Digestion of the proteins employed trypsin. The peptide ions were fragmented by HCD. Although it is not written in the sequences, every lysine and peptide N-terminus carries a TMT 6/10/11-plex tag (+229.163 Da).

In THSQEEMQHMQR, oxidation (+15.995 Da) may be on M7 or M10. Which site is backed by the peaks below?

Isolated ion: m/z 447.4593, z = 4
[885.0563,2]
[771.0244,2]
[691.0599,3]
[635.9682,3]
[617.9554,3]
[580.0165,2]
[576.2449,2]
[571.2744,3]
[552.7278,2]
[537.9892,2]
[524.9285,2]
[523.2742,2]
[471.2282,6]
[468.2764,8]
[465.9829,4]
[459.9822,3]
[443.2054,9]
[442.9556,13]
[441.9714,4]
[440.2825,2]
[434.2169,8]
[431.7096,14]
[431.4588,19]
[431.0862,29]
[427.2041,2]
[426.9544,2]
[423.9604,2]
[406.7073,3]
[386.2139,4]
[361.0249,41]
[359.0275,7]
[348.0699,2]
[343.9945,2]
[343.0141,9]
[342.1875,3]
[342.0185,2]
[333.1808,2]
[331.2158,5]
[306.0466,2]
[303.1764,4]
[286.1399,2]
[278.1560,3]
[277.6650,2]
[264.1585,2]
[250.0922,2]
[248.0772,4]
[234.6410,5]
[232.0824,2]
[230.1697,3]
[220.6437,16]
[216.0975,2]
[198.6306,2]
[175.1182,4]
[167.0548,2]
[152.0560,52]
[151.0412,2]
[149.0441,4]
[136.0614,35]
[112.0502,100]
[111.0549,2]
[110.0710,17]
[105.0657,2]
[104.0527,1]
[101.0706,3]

y4(2+) at 286.1399, y3 at 434.2169 and y4 at 571.2744: consistent with M7, not with M10. The modification is assigned to M7: THSQEEM[Oxidation]QHMQR.

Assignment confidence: 90%
What each peak is: imm. Q at 101.0706, imm. M at 104.0527, imm. H at 110.0710, y1 at 175.1182, intact tag at 230.1697, b2(2+) at 234.6410, b3(2+) at 278.1560, y4(2+) at 286.1399, y2 at 303.1764, b1 at 331.2158, b4-H2O(2+) at 333.1808, b4(2+) at 342.1875, b5(2+) at 406.7073, p-CH4SO(4+) at 431.4588, p-CH4SO(4+) isotope at 431.7096, y3 at 434.2169, a2 at 440.2825, p-H2O(4+) at 442.9556, p-NH3(4+) at 443.2054, b2 at 468.2764, b6(2+) at 471.2282, y8(2+) at 552.7278, y4 at 571.2744